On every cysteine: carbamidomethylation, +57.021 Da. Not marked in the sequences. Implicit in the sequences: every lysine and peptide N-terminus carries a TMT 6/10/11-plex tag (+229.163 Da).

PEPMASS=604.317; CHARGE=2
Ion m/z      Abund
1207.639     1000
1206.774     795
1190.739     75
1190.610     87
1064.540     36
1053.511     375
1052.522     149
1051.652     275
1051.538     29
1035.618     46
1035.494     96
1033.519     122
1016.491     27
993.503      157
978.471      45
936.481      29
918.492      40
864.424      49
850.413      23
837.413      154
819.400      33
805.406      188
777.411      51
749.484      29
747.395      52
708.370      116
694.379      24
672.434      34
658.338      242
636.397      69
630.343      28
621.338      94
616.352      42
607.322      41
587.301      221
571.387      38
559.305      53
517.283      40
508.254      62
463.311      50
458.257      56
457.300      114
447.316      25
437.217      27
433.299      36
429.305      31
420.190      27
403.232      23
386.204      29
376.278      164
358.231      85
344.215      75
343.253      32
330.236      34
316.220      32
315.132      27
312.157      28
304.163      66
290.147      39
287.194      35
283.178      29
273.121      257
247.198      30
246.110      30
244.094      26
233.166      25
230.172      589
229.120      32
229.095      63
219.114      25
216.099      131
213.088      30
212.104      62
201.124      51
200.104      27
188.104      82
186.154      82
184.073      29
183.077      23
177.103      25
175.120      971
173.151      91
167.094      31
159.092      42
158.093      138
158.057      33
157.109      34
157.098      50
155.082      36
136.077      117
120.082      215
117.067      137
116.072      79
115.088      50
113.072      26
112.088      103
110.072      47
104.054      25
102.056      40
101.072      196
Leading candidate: NNEAFLDR
Estimated confidence: 99%
Not ruled out: none
Mods: only the fixed ones
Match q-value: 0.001
Protein: Serine protein kinase (prkA, Q0K3C7)
Residues: 312-319
Species: Cupriavidus necator
Labelled peaks: 175.12 [y1], 290.15 [y2], 403.23 [y3], 621.34 [y5], 864.42 [y7], 344.22 [b1], 458.26 [b2], 587.30 [b3], 658.34 [b4], 805.41 [b5], 918.49 [b6], 1033.52 [b7], 157.11 [y1-H2O], 158.09 [y1-NH3], 273.12 [y2-NH3], 386.20 [y3-NH3], 1016.49 [b7-NH3], 316.22 [a1], 559.31 [a3], 630.34 [a4], 777.41 [a5], 1207.64 [prec], 315.13 [int NEA], 102.06 [E immonium], 112.09 [R-NH3 immonium], 120.08 [F immonium], 230.17 [intact tag]

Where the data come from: Source species: Cupriavidus necator H16. Sample conditions: strain: H16; material: cells. Protein cleavage by trypsin. Analysis was carried out on Q Exactive. The peak lists were processed by MaxQuant, which moves fragments of known charge to their 1+ m/z.